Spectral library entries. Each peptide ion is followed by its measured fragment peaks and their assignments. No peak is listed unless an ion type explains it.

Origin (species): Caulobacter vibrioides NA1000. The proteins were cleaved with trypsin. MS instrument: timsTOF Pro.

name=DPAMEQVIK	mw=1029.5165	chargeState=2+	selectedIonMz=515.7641
1030.514 | 0.38 prec
915.489 | 0.80 y8
818.445 | 1.00 y7
747.402 | 0.76 y6
616.369 | 0.52 y5
598.352 | 0.16 y5-H2O
415.161 | 0.13 b4
365.203 | 0.12 y6-H2O^2
ID confidence: 98%